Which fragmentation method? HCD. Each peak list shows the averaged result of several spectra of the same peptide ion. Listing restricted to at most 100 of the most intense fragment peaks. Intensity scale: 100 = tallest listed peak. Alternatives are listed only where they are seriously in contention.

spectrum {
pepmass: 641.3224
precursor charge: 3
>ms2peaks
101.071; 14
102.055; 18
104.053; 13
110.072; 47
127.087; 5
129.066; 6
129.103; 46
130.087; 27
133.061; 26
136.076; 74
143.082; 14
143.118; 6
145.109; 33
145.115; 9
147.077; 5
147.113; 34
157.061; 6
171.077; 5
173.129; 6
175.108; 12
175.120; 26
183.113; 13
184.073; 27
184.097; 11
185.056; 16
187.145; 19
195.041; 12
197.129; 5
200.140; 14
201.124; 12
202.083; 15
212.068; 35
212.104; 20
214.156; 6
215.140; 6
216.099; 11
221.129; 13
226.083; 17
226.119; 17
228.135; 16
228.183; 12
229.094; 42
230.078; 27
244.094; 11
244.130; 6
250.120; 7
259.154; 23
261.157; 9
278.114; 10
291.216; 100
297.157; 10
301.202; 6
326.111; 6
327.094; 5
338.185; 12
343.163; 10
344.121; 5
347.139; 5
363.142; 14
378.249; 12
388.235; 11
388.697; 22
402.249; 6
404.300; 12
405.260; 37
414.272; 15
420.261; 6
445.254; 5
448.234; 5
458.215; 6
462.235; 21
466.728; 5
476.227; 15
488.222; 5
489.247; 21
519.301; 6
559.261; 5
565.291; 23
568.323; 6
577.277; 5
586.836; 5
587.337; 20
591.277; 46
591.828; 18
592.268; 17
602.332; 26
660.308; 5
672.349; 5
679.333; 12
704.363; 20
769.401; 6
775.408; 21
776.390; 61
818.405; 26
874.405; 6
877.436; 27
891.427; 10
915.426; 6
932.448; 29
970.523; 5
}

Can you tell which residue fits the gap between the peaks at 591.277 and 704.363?
Delta = 113.086; match: leucine or isoleucine (L/I) (residue mass 113.084).

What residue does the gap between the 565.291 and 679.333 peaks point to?
The interval measures 114.042 and matches asparagine (N), residue mass 114.043.

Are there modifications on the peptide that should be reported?
Yes: an iTRAQ 4-plex tag on the N-terminus, carbamidomethylation on C13 and an iTRAQ 4-plex tag on K14.

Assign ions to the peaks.
y1+ +K(itraq4)	291.216
y3+ +NC(cam)	565.291
y4+ +N	679.333
y5+ +P	776.390
y5++	388.697
y6+ +T	877.436
b3+ +(itraq4)-TTD	462.235
b4+ +E	591.277
b5+ +I	704.363
b6+ +N	818.405
b7+ +N	932.448
b7-NH3+	915.426
immonium E	102.055
cleaved tag	145.109

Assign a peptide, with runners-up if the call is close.
(itraq4)-TTDEINNITPNNC(cam)K(itraq4)
Estimated confidence: high
Runners-up: none close

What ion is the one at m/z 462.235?
The signal at m/z 462.235 is annotated b3+: the first 3 residues (TTD), charge 1+.